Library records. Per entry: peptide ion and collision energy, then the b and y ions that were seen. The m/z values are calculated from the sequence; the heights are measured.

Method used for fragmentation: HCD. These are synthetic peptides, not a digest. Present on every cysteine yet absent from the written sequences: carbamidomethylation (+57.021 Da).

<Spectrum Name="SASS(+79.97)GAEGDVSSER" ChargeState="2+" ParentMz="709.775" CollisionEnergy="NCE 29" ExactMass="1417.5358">
<mz>159.0764 175.1190 246.1084 304.1616 391.1936 478.2256 541.1654 577.2940 630.7406 692.3210 749.3424 842.2564 878.3850 949.4221 1006.4436 1173.4419</mz>
<ab>26 5 8 4 10 36 3 31 4 24 100 4 82 21 26 8</ab>
<ion>"b2" "y1" "b3" "y2" "y3" "y4" "b6" "y5" "y12²⁺" "y6" "y7" "b9" "y8" "y9" "y10" "y11"</ion>
</Spectrum>

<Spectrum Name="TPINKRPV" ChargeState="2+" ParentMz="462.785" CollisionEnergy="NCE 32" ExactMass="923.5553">
<mz>199.1077 215.1390 307.1927 312.1918 363.7347 371.2401 404.2454 412.2610 426.2347 499.3351 613.3780 710.4308 726.4621 823.5148</mz>
<ab>18 13 5 4 15 11 5 100 4 15 92 5 65 12</ab>
<ion>"b2" "y2" "y5²⁺" "b3" "y6²⁺" "y3" "b7²⁺" "y7²⁺" "b4" "y4" "y5" "b6" "y6" "y7"</ion>
</Spectrum>

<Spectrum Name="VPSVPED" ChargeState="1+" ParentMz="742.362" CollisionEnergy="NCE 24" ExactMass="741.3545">
<mz>197.1284 284.1605 360.1401 383.2289 459.2086 546.2406 609.3243 643.2933</mz>
<ab>3 9 100 58 5 2 5 9</ab>
<ion>"b2" "b3" "y3" "b4" "y4" "y5" "b6" "y6"</ion>
</Spectrum>

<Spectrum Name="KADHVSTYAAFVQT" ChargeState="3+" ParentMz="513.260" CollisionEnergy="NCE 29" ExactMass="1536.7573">
<mz>120.0655 226.6162 248.1241 276.1505 319.6665 347.1925 370.1903 451.7220 452.2252 487.2405 522.7591 551.2936 596.2933 645.8275 739.3734 902.4366 973.4738 1044.5109 1191.5793 1290.6477</mz>
<ab>33 1 14 2 5 1 3 8 15 48 100 7 37 5 4 3 6 33 12 1</ab>
<ion>"y1" "b4²⁺" "y2" "b5²⁺" "b6²⁺" "y3" "b7²⁺" "b8²⁺" "b4" "b9²⁺" "b10²⁺" "b5" "b11²⁺" "b12²⁺" "b7" "b8" "b9" "b10" "b11" "b12"</ion>
</Spectrum>

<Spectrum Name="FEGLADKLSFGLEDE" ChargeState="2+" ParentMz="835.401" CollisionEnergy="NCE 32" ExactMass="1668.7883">
<mz>148.0604 263.0874 277.1183 334.1397 392.1300 447.2238 505.2140 709.3039 761.3828 874.4669 961.4989 1037.5150 1108.5674 1152.5419 1165.5887 1223.5790 1278.6729 1393.6846 1522.7424</mz>
<ab>34 62 78 100 11 15 6 6 10 22 26 11 7 13 17 23 14 22 7</ab>
<ion>"y1" "y2" "b2" "b3" "y3" "b4" "y4" "y6" "b7" "b8" "b9" "y9" "b10" "y10" "b11" "y11" "b12" "y13" "b14"</ion>
</Spectrum>

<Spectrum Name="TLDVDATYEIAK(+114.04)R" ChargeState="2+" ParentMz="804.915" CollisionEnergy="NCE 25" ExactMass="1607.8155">
<mz>175.1190 215.1390 330.1660 417.2568 429.2344 488.2939 544.2613 601.3780 615.2985 640.3357 697.8492 730.4206 893.4839 994.5316 1065.5687 1180.5957 1279.6641 1394.6910</mz>
<ab>22 38 68 15 24 39 17 24 17 11 20 40 65 77 48 100 22 40</ab>
<ion>"y1" "b2" "b3" "y2" "b4" "y3" "b5" "y4" "b6" "y10²⁺" "y11²⁺" "y5" "y6" "y7" "y8" "y9" "y10" "y11"</ion>
</Spectrum>